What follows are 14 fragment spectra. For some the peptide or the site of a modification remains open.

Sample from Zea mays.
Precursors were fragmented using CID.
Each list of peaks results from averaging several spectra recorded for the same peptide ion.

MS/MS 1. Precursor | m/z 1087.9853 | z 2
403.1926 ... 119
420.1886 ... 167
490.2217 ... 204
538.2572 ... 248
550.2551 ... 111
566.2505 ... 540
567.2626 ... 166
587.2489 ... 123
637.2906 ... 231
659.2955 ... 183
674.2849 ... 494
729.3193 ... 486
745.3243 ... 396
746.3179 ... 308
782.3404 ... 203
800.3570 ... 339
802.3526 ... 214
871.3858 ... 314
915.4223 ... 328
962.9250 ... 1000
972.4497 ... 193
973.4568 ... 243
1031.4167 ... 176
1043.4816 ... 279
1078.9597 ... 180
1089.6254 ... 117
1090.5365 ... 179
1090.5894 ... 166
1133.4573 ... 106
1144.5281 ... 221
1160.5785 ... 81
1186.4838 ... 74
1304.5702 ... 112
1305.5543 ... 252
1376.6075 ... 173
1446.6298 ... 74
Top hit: YSPAFYAAC[+57.0215]TAGGIASC[+57.0215]GLTH
Match confidence: very high
Also possible: none
Fragment matches:
  962.93 y19++
  566.25 b5
  674.28 y6
  729.32 b6
  745.32 y7
  800.36 b7
  915.42 y9
  871.39 b8
  746.32 y7 iso1
  1043.48 y11
  538.26 a5
  1144.53 y12
  782.34 b7-H2O
  972.45 y10
  1078.96 precursor-H2O++
  1031.42 b9
  567.26 b5 iso1
  587.25 y5
  403.19 internal-SPAF
  1304.57 y13
  550.26 internal-PAFYA
  1446.63 y15

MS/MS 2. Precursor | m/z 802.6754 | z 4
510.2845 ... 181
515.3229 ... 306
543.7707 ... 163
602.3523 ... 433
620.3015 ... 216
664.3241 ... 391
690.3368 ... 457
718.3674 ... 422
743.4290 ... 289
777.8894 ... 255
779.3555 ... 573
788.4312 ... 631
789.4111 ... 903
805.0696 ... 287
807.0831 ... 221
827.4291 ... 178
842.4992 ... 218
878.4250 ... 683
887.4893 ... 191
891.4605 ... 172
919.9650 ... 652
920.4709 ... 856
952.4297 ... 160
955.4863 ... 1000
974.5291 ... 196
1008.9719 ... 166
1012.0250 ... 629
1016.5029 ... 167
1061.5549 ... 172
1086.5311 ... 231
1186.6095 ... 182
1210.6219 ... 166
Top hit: VAVDAYVAPEAVLAGQVTVHDGASVWSGAVLR
Match confidence: high
Also possible: none
Fragment matches:
  955.49 y19++
  789.41 b8
  920.47 y18++ iso1
  919.97 y18++
  788.43 y7
  1012.03 y20++
  602.35 y6
  718.37 b7
  515.32 y5
  777.89 y15++
  1086.53 b11
  807.08 y24+++
  974.53 y9
  887.49 y8
  510.28 internal-PEAVL
  827.43 y16++
  891.46 y17++
  1061.55 y21++
  1210.62 b25++

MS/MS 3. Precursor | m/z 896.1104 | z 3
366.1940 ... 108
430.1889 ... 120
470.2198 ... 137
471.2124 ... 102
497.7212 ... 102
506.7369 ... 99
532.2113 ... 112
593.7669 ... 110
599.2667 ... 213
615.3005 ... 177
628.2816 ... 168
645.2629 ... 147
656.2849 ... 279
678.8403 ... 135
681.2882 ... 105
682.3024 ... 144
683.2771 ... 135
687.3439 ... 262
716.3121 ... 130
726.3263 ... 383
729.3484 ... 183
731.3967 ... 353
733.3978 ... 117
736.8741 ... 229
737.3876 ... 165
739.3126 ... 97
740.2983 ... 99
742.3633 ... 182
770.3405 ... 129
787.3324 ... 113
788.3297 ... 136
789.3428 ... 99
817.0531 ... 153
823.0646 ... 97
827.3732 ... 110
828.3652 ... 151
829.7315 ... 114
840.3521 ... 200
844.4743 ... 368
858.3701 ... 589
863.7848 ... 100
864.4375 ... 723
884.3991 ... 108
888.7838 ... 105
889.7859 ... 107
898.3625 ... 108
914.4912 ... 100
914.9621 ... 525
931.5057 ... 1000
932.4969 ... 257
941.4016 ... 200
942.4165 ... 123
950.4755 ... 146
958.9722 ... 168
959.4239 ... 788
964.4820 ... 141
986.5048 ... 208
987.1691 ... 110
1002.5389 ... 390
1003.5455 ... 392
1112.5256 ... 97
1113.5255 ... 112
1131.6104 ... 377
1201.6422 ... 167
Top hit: TTPSEEAAATPSAVN[+0.9840]GAQASLENLLSR
Match confidence: moderate
Also possible: TTPSEEAAATPSAVNGAQ[+0.9840]ASLENLLSR - very low
Fragment matches for the first candidate:
  931.51 y8
  959.42 b10
  864.44 y17++
  858.37 b9
  914.96 y18++
  1003.55 y9 iso1
  1002.54 y9
  844.47 y7
  731.40 y6
  687.34 y13++
  932.50 y8 iso1
  736.87 y14++
  840.35 b9-H2O
  941.40 b10-H2O
  1201.64 y11
  737.39 y14++ iso1
  645.26 b6
  950.48 y19++
  470.22 internal-PSAVN[+0.9840]
  678.84 y13-NH3++
  942.42 b10-H2O iso1
  787.33 b8
  366.19 y6++
  914.49 y8-NH3

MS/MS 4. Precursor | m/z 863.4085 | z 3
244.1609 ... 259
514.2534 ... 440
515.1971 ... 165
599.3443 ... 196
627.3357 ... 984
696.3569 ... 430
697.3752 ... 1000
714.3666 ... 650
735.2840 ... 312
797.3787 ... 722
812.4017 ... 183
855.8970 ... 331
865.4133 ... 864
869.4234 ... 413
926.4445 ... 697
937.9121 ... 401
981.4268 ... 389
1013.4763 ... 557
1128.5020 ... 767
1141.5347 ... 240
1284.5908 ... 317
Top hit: VSQQALSPDNTYGVDSGGDPNEIPK
Match confidence: very high
Also possible: none
Fragment matches:
  697.38 y6
  627.34 b6
  1128.50 y11
  926.44 b9
  714.37 b7
  1013.48 y10
  514.25 b5
  696.36 b7-H2O
  869.42 y8
  937.91 y18++
  981.43 y19++
  1284.59 y13
  244.16 y2
  1141.53 b11
  599.34 a6
  812.40 y7

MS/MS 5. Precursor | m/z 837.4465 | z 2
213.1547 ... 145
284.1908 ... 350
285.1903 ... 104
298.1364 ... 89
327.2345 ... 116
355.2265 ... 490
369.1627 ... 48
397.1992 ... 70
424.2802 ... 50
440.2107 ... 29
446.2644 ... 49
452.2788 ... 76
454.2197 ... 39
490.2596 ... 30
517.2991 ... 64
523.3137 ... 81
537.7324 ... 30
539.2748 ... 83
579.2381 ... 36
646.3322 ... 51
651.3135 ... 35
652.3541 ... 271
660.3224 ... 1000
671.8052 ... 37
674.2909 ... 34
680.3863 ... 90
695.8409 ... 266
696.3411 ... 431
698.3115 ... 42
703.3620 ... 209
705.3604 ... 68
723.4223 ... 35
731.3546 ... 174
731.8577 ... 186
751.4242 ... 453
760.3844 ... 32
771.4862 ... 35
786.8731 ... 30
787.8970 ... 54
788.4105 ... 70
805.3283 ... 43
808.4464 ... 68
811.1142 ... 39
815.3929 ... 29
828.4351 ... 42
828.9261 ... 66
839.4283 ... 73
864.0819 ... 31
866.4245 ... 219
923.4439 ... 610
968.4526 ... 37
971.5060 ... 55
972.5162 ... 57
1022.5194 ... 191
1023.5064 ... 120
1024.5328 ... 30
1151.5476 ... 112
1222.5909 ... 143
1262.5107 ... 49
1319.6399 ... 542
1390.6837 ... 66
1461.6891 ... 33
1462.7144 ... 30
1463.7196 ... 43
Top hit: VLAAPAEVGYGEATAVR
Match confidence: very high
Also possible: none
Fragment matches:
  660.32 y13++
  923.44 y9
  1319.64 y13
  355.23 b4
  751.42 b8
  696.34 y14++ iso1
  284.19 b3
  652.35 b7
  695.84 y14++
  866.42 y8
  703.36 y7
  1022.52 y10
  731.86 y15++ iso1
  731.35 y15++
  213.15 b2
  1222.59 y12
  1023.51 y10 iso1
  327.23 a4
  1151.55 y11
  285.19 b3 iso1
  298.14 internal-PAE
  523.31 b6
  452.28 b5
  397.20 internal-PAEV
  788.41 y16++ iso1
  808.45 b9
  828.93 precursor-NH3++
  1390.68 y14
  517.30 y5
  972.52 b10 iso1
  971.51 b10
  787.90 y16++
  646.33 y6
  424.28 a5
  446.26 y4
  1463.72 y15 iso2
  828.44 precursor-H2O++
  454.22 internal-PAEVG
  723.42 a8
  651.31 y13-H2O++
  1461.69 y15
  1462.71 y15 iso1

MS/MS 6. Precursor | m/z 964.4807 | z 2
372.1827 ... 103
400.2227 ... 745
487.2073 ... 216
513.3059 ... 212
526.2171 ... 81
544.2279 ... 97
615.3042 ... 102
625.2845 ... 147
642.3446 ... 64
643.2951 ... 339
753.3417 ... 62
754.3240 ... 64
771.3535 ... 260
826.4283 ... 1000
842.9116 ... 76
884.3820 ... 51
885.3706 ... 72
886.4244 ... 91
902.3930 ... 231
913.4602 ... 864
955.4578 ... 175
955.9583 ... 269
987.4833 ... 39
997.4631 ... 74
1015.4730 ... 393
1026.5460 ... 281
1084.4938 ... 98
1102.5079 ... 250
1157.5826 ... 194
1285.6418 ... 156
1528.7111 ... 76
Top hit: VGSQN[+0.9840]GVQMLSPSEIPQR
Match confidence: very high
Also possible: none
Fragment matches:
  826.43 y7
  913.46 y8
  400.22 y3
  1015.47 b10
  643.30 b7
  1026.55 y9
  955.96 precursor-NH3++
  771.35 b8
  1102.51 b11
  902.39 b9
  487.21 b5
  513.31 y4
  1157.58 y10
  955.46 precursor-H2O++
  1285.64 y11
  625.28 b7-H2O
  372.18 b4
  615.30 a7
  1084.49 b11-H2O
  544.23 b6
  886.42 y16++
  526.22 b6-H2O
  1528.71 b15
  842.91 y15++
  997.46 b10-H2O
  885.37 b9-NH3
  642.34 y5
  754.32 b8-NH3
  753.34 b8-H2O
  884.38 b9-H2O
  987.48 a10

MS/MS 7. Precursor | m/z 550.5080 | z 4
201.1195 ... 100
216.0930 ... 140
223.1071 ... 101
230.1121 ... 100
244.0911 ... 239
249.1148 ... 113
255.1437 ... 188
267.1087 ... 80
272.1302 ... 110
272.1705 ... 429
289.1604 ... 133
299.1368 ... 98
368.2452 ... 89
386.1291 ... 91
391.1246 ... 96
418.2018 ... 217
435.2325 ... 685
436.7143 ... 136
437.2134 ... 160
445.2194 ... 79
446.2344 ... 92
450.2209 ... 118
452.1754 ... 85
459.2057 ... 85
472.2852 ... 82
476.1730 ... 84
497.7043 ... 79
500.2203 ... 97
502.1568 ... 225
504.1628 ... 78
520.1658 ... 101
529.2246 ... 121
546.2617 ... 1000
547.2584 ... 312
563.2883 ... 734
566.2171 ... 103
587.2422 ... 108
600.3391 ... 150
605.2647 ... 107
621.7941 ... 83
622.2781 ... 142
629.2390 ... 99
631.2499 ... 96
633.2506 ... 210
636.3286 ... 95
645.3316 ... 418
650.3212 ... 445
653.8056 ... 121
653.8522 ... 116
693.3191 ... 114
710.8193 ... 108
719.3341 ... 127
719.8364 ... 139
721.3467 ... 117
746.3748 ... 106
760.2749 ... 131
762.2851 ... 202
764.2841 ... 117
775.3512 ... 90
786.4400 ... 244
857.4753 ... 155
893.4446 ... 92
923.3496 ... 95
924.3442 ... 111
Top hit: YSNSNIEIHTFNQ[+0.9840]SQYPR
Match confidence: low
Also possible: YSNSNIEIHTFN[+0.9840]QSQYPR - low
Fragment matches for the first candidate:
  563.29 y4
  435.23 y3
  650.32 y5
  272.17 y2
  244.09 internal-NQ[+0.9840]
  418.20 y3-NH3
  255.14 y2-NH3
  216.09 internal-SQ
  653.81 b11++
  710.82 b12++
  566.22 b5
  223.11 a2
  500.22 internal-HTFN
  775.35 b13++
  452.18 b4

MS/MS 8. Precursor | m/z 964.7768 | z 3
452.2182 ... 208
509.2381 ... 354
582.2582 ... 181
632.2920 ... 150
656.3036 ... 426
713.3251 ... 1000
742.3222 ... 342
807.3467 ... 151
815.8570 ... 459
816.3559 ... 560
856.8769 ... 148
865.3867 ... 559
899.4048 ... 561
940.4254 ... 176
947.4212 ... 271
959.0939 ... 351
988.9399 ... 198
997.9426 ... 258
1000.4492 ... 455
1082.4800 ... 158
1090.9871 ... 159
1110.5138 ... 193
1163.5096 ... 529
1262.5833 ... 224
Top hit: VAC[+57.0215]GTNHTVAVDSNGFVYTWGFGGYGR
Match confidence: high
Also possible: none
Fragment matches:
  713.33 y7
  899.40 y8
  816.36 b16++ iso1
  865.39 b17++
  1163.51 y10
  815.86 b16++
  1000.45 y9
  656.30 y6
  509.24 y5
  959.09 precursor-NH3+++
  742.32 b15++
  1262.58 y11
  452.22 y4
  988.94 b19-NH3++
  1110.51 b11
  582.26 y10++
  940.43 b9
  807.35 b16-NH3++
  856.88 b17-NH3++

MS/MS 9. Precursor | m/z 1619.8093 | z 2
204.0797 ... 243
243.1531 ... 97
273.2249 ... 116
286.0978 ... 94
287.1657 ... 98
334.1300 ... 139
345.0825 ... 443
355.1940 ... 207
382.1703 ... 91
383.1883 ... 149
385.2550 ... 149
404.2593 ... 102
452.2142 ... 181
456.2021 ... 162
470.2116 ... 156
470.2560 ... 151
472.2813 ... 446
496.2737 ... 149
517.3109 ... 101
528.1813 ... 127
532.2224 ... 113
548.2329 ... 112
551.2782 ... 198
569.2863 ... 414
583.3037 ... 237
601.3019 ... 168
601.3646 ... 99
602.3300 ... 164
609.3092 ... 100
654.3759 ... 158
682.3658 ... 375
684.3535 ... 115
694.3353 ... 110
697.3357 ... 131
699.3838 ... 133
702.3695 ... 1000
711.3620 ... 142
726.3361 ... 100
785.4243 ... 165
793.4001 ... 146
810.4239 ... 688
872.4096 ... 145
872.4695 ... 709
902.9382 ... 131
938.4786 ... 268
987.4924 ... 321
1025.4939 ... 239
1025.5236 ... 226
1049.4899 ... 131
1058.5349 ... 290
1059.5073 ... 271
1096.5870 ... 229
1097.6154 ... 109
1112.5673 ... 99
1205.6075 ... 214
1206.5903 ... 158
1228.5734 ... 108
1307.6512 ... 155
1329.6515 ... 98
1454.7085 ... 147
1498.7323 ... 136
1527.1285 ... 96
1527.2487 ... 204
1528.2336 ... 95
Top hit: VSPDGLLQQSSTVADSSLFTFADGITESIPR
Match confidence: very high
Also possible: none
Fragment matches:
  702.37 y6
  872.47 y8
  810.42 b8
  472.28 y4
  569.29 b6
  682.37 b7
  987.49 y9
  1058.53 y10
  938.48 b9
  583.30 y5-H2O
  1025.52 b10
  1205.61 y11
  551.28 b6-H2O
  456.20 b5
  1206.59 y23-NH3++
  654.38 a7
  385.26 y3
  496.27 internal-PDGLL
  383.19 internal-PDGL
  793.40 b8-NH3
  334.13 internal-FAD
  1498.73 b15
  684.35 y6-H2O
  1112.57 b11

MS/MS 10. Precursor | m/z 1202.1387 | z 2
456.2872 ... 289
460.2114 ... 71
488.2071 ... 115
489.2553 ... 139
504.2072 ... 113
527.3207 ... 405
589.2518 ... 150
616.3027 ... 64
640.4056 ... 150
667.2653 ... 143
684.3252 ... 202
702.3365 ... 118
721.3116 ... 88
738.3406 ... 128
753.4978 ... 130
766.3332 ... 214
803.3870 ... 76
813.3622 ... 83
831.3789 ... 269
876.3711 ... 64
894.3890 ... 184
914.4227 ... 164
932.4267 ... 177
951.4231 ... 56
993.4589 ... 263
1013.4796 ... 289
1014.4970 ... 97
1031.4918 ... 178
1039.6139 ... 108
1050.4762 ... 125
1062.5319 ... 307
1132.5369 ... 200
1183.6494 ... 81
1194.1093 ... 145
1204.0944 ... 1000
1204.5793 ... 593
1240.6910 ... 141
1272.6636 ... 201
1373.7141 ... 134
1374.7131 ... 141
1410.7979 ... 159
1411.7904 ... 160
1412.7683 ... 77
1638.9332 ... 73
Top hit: YDSGMLVGAVGLGGSGGTALIAPALR
Match confidence: high
Also possible: none
Fragment matches:
  527.32 y5
  456.29 y4
  993.46 b10
  766.33 b7
  894.39 b9
  1411.79 y16 iso1
  1410.80 y16
  640.41 y6
  667.27 b6
  1240.69 y14
  753.50 y7
  738.34 a7
  1050.48 b11
  1039.61 y11
  1183.65 y13
  876.37 b9-H2O

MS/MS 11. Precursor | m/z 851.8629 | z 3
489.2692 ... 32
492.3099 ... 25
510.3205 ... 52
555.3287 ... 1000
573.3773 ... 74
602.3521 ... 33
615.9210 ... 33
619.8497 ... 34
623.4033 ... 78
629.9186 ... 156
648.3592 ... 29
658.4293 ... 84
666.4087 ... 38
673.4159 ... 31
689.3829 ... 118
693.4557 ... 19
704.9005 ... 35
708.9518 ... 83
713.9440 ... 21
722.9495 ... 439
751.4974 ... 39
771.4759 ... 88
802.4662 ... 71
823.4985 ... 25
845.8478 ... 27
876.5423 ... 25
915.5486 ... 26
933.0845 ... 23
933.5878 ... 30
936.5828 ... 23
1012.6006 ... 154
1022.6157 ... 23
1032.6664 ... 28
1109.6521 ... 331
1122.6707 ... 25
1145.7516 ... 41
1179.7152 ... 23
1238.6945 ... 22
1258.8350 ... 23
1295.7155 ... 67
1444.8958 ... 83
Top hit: VPITVIKPIALLGEPPLLSISNLR
Match confidence: very high
Also possible: none
Fragment matches:
  555.33 y10++
  722.95 b14++
  1109.65 y10
  629.92 b12++
  1012.60 y9
  689.38 y6
  771.48 b15++
  658.43 b13++
  1444.90 b14
  623.40 b6
  573.38 b11++
  802.47 y7
  1295.72 y12
  510.32 b5
  1145.75 b11
  751.50 b7
  704.90 y13++
  619.85 y11++
  602.35 y5
  489.27 y4
  933.59 b18++ iso1
  648.36 y12++
  1032.67 b10
  845.85 precursor-H2O+++
  915.55 y8
  876.54 b17++
  1122.67 y21++
  492.31 b5-H2O
  1022.62 y19++
  933.08 b18++
  1258.84 b12
  1238.69 y11
  713.94 b14-H2O++

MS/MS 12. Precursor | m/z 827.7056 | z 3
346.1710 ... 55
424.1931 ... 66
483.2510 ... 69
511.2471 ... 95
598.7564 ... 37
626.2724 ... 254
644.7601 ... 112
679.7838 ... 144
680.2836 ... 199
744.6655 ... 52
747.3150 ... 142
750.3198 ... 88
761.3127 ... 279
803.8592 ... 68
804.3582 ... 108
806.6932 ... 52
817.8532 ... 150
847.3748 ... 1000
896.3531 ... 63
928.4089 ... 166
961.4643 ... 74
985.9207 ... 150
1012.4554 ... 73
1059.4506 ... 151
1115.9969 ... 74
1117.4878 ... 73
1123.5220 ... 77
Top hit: YSLFDPC[+57.0215]KEM[+15.9949]AYIPLDEDMK
Match confidence: high
Also possible: none
Fragment matches:
  847.37 y7
  761.31 b12++
  626.27 b5
  680.28 b11++ iso1
  928.41 y15++
  1059.45 y17++
  985.92 y16++
  817.85 b13++
  679.78 b11++
  511.25 b4
  750.32 y6
  1123.52 y9
  1116.00 y18++
  483.25 a4
  424.19 y7++
  346.17 b3-H2O

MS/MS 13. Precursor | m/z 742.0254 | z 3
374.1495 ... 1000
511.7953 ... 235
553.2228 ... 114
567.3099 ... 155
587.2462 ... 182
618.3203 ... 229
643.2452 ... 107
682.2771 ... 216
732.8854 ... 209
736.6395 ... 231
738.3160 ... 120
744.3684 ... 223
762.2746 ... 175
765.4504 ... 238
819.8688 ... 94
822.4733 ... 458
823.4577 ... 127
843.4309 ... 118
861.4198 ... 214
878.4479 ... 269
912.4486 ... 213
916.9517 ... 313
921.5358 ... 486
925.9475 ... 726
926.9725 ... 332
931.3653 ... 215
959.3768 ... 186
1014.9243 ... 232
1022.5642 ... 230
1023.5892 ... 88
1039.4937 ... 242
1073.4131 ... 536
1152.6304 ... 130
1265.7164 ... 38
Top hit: VLRPAEVGVTEGGPTEEEPEE
Match confidence: high
Also possible: none
Fragment matches:
  374.15 y3
  925.95 b18++
  1073.41 y10
  921.54 b9
  822.47 b8
  916.95 b18-H2O++
  765.45 b7
  511.80 b10++
  861.42 b17++
  959.38 y8
  567.31 b11-H2O++

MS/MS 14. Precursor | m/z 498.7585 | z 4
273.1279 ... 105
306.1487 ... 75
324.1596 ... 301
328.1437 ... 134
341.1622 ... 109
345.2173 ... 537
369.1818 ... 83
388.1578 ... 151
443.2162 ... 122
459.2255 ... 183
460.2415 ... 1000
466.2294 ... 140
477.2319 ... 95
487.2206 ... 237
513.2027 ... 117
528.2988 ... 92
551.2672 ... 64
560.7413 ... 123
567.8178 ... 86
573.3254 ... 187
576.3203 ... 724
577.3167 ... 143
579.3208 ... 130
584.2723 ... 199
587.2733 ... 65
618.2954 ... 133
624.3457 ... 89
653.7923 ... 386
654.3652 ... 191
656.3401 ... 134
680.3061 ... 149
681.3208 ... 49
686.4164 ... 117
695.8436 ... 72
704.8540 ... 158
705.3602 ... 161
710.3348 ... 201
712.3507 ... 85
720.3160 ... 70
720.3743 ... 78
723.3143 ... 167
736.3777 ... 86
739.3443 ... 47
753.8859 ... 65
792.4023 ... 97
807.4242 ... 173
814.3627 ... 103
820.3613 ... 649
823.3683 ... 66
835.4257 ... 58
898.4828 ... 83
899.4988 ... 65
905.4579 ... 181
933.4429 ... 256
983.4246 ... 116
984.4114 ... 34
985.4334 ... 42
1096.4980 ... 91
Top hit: VSHYPPC[+57.0215]PRPDLIDGLR
Match confidence: very high
Also possible: none
Fragment matches:
  460.24 y4
  576.32 y10++
  345.22 y3
  653.79 b11++
  324.16 b3
  487.22 b4
  710.33 b12++
  584.27 b5
  573.33 y5
  459.23 a4
  723.31 internal-PC[+57.0215]PRPD
  705.36 y12++ iso1
  704.85 y12++
  388.16 internal-SHY
  466.23 internal-PRPD
  656.34 y11++
  579.32 internal-PRPDL
  443.22 y4-NH3
  686.42 y6
  341.16 b6++
  567.82 y10-NH3++
  898.48 y8
  369.18 internal-RPD
  306.15 b3-H2O
  695.84 y12-H2O++
  899.50 y8 iso1
  587.27 b10-H2O++
  681.32 b6